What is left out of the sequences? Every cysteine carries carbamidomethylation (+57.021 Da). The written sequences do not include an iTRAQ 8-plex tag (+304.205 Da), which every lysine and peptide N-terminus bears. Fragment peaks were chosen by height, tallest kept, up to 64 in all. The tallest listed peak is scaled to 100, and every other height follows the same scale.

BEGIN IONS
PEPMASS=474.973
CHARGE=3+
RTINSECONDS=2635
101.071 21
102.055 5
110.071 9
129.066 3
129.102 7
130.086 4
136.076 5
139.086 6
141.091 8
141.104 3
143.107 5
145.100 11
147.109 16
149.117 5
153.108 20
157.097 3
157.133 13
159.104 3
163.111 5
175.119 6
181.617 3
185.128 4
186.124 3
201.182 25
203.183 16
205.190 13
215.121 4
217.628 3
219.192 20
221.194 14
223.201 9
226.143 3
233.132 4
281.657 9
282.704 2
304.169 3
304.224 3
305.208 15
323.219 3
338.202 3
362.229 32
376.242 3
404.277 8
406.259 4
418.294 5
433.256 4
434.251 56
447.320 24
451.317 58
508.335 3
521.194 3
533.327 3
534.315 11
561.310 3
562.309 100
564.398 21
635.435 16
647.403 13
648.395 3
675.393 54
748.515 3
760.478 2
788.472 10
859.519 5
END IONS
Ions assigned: 562.309: b2 | 451.317: y1 | 434.251: b1 | 675.393: b3 | 564.398: y2 | 101.071: Q immonium | 635.435: y3 | 305.208: intact tag | 157.133: LA-CO internal | 647.403: a3 | 534.315: a2 | 788.472: b4 | 859.519: b5 | 102.055: E immonium | 406.259: a1 | 185.128: LA internal | 748.515: y4 | 282.704: y2²⁺ | 760.478: a4
Proposed sequence: EQILALK - moderate, 70% or EQLLALK - very low, 15% or EQLIALK - very low, 5%
The sequence fits with Ile and with Leu.
Precursor neutral mass: 1421.897 Da

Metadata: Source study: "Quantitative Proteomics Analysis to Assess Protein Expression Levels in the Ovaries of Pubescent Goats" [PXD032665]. Source organism: Capra hircus. Conditions of this sample: strain: Anhui white goat; material: ovary; itraq mix: prepubertal and pubertal ovaries. Proteins were digested with trypsin. Instrument: Q Exactive HF.